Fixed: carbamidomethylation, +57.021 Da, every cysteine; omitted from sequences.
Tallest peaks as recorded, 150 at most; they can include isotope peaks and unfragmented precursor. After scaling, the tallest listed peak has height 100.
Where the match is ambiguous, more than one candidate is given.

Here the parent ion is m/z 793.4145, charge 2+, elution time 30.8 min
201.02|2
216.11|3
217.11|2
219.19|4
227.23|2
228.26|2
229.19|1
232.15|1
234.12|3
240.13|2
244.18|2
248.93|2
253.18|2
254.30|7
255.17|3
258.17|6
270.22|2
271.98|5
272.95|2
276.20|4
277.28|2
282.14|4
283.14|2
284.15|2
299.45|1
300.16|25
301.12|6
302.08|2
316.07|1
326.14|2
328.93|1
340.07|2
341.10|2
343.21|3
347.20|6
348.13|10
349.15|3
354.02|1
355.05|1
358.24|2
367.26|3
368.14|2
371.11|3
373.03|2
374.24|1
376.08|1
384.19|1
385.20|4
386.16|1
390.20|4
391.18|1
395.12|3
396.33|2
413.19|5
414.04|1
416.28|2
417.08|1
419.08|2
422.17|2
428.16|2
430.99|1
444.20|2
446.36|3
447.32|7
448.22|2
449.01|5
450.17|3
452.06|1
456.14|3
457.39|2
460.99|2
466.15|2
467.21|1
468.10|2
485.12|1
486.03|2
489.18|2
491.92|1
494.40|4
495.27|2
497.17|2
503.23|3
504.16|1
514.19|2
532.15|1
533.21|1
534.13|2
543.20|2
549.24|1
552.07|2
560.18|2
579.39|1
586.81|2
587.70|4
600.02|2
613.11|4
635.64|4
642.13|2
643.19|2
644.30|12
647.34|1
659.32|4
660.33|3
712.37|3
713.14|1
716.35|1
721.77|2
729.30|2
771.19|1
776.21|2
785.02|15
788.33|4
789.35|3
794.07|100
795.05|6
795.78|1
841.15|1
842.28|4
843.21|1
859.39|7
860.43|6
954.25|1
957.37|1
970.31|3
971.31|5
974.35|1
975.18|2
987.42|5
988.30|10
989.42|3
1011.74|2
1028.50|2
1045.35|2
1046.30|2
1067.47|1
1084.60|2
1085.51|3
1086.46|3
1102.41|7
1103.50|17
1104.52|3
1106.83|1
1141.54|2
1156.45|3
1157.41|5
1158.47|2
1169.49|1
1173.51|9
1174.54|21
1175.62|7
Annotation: 276.20: y2+ +EK, 390.20: y3+ +N, 503.23: y4+ +L, 659.32: y5+ +R, 788.33: y6+ +E, 859.39: y7+ +A, 987.42: y8+ +Q, 494.40: y8++, 1102.41: y9+ +D, 1173.51: y10+ +A, 644.30: y11++ +L, 300.16: b3+ +EGI, 413.19: b4+ +L, 1156.45: y10-NH3+, 282.14: b3-H2O+, 395.12: b4-H2O+, 466.15: b5-H2O+, 385.20: a4+, 456.14: a5+, 391.18: y3+ isotope, 414.04: b4+ isotope
Shortlist:
  EGILADQAERLNEK: confident, 99%
Modified residues: none; Elemental formula: C66H112N20O25; Monoisotopic mass: 1584.8107 Da; Precursor mass error: +2.3 ppm; Matched intensity: 20%; Cleavages seen: 10 of 13; Organism: Bacillus subtilis; Neutral mass: 1584.814 Da

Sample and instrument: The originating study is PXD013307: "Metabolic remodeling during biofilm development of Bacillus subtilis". Sample organism: Bacillus subtilis subsp. subtilis NCIB 3610 = ATCC 6051 = DSM 10. Sample details: strain: NCIB 3610; material: pellicle biofilm cells; time: 28 h. The digestion used trypsin. How were the ions fragmented? By HCD. Expect fragment mass errors of up to 0.5 m/z.